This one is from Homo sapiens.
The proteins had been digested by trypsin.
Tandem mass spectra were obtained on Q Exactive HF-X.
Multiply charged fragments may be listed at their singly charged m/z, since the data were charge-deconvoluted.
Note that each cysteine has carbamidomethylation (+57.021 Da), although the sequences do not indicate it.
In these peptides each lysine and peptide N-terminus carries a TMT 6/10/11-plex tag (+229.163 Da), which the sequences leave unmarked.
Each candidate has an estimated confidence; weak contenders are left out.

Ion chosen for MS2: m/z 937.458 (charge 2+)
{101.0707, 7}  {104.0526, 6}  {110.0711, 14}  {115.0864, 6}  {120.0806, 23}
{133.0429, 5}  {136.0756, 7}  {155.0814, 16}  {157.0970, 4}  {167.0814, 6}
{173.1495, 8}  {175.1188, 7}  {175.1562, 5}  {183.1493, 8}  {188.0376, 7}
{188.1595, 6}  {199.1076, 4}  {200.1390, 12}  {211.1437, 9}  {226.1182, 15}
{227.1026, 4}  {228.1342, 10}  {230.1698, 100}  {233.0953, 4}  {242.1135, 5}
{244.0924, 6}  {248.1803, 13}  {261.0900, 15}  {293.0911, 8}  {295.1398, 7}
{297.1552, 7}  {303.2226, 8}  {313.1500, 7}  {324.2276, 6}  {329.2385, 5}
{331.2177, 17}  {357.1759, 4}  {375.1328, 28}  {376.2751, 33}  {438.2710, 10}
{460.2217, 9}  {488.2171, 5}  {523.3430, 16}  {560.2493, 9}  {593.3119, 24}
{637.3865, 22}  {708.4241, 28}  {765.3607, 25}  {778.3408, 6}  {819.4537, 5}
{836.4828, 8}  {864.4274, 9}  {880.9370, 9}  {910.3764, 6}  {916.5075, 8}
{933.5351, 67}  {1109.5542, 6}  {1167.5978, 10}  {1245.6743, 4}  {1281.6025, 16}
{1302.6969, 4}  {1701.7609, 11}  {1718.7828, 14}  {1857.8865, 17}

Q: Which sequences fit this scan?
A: {"TFDGDVFRFPGLCN": "99%"}

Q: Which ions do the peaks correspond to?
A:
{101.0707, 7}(unassigned)  {104.0526, 6}(unassigned)  {110.0711, 14}(unassigned)  {115.0864, 6}(unassigned)  {120.0806, 23}(immonium F)
{133.0429, 5}(immonium C(cam))  {136.0756, 7}(unassigned)  {155.0814, 16}(unassigned)  {157.0970, 4}(unassigned)  {167.0814, 6}(unassigned)
{173.1495, 8}(unassigned)  {175.1188, 7}(unassigned)  {175.1562, 5}(unassigned)  {183.1493, 8}(unassigned)  {188.0376, 7}(unassigned)
{188.1595, 6}(unassigned)  {199.1076, 4}(unassigned)  {200.1390, 12}(unassigned)  {211.1437, 9}(unassigned)  {226.1182, 15}(unassigned)
{227.1026, 4}(unassigned)  {228.1342, 10}(unassigned)  {230.1698, 100}(tag ion)  {233.0953, 4}(unassigned)  {242.1135, 5}(unassigned)
{244.0924, 6}(unassigned)  {248.1803, 13}(unassigned)  {261.0900, 15}(unassigned)  {293.0911, 8}(y2)  {295.1398, 7}(unassigned)
{297.1552, 7}(unassigned)  {303.2226, 8}(a1)  {313.1500, 7}(unassigned)  {324.2276, 6}(unassigned)  {329.2385, 5}(unassigned)
{331.2177, 17}(b1)  {357.1759, 4}(unassigned)  {375.1328, 28}(unassigned)  {376.2751, 33}(unassigned)  {438.2710, 10}(unassigned)
{460.2217, 9}(unassigned)  {488.2171, 5}(unassigned)  {523.3430, 16}(unassigned)  {560.2493, 9}(y5)  {593.3119, 24}(b3)
{637.3865, 22}(unassigned)  {708.4241, 28}(unassigned)  {765.3607, 25}(b5)  {778.3408, 6}(unassigned)  {819.4537, 5}(unassigned)
{836.4828, 8}(unassigned)  {864.4274, 9}(b6)  {880.9370, 9}(unassigned)  {910.3764, 6}(unassigned)  {916.5075, 8}(unassigned)
{933.5351, 67}(unassigned)  {1109.5542, 6}(y9)  {1167.5978, 10}(b8)  {1245.6743, 4}(unassigned)  {1281.6025, 16}(y11)
{1302.6969, 4}(unassigned)  {1701.7609, 11}(unassigned)  {1718.7828, 14}(unassigned)  {1857.8865, 17}(unassigned)

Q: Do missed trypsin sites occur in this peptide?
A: The peptide has 1, after R8.

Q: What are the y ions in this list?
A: y2, y5, y9 and y11.